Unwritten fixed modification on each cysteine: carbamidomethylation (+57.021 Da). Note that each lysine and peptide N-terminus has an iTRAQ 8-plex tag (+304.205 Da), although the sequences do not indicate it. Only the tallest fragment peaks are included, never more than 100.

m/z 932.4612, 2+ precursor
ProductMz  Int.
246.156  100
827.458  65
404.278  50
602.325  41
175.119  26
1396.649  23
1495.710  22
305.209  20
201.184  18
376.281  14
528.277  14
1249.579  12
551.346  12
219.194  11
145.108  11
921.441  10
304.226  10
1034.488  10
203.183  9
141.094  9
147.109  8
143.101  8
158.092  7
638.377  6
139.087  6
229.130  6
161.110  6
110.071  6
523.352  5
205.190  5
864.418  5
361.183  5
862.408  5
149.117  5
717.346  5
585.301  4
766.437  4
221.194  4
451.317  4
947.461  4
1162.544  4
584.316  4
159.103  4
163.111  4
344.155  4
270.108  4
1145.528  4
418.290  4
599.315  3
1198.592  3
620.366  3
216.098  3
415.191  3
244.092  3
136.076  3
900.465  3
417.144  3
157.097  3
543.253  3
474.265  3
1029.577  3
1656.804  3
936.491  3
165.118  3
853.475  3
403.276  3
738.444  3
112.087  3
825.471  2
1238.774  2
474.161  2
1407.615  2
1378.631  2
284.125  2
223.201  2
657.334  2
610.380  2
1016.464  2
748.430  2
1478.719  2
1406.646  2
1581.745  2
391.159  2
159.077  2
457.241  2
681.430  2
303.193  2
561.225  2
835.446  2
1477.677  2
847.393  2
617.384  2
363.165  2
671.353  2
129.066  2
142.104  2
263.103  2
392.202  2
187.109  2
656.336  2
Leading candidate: VFSQSM[Oxidation]FDQLDAR
Confidence in the match: 99%
Theoretical neutral mass: 1862.9140 Da | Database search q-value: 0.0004 | Protein: Uncharacterized protein (PHATR_46834, B5Y3X3) | Protein's organism: Phaeodactylum tricornutum
Annotated peaks:
  112.087 immonium R-NH3
  158.092 y1-NH3
  175.119 y1
  216.098 int(SQ)
  229.130 y2-NH3
  244.092 int(DQ)
  246.156 y2
  263.103 int(FD)
  305.209 intact tag
  344.155 y3-NH3
  361.183 y3
  363.165 int(FSQ)
  376.281 a1
  391.159 int(FDQ)
  404.278 b1
  457.241 y4-NH3
  474.265 y4
  523.352 a2
  551.346 b2
  584.316 y5-H2O
  585.301 y5-NH3
  602.325 y5
  610.380 a3
  620.366 b3-H2O
  638.377 b3
  717.346 y6
  738.444 a4
  748.430 b4-H2O
  766.437 b4
  825.471 a5
  835.446 b5-H2O
  847.393 y7-NH3
  853.475 b5
  864.418 y7
  900.465 precursor-CH4SO²⁺
  947.461 y8-CH4SO
  1034.488 y9-CH4SO
  1162.544 y10-CH4SO
  1198.592 b8-CH4SO
  1249.579 y11-CH4SO
  1396.649 y12-CH4SO

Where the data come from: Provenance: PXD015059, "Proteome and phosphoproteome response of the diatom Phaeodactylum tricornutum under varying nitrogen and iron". The sample material stems from Phaeodactylum tricornutum. Sample conditions: material: cells. Peptides were generated by digestion with trypsin. Instrument: LTQ Orbitrap Velos.